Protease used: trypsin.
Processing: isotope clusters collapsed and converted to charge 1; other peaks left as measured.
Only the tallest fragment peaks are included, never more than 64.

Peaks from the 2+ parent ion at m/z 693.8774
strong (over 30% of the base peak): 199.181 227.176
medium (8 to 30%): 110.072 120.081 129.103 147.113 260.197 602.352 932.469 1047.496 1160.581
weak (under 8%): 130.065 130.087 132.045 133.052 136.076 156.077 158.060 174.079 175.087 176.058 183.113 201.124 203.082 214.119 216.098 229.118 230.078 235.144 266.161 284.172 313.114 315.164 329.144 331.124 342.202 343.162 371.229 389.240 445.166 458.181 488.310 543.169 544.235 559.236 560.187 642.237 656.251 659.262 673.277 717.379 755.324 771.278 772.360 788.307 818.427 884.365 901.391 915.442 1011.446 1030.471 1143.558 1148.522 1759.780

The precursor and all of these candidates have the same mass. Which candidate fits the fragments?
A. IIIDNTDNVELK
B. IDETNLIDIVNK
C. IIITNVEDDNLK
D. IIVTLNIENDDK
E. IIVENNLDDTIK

(A)

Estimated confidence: 99%
Labelled peaks: y1-18 129.10; y1-17 130.09; y1 147.11; a2 199.18; int(ID-28) 201.12; int(NV) 214.12; int(NT) 216.10; b2 227.18; int(ID) 229.12; int(DN) 230.08; y2 260.20; int(DNT-18) 313.11; int(DNV) 329.14; int(DNT) 331.12; int(IID) 342.20; int(IDN) 343.16; y3-18 371.23; y3 389.24; int(NTDN) 445.17; y4 488.31; y5 602.35; y6 717.38; y7 818.43; y8-17 915.44; y8 932.47; y9-17 1030.47; y9 1047.50; y10-17 1143.56; y10 1160.58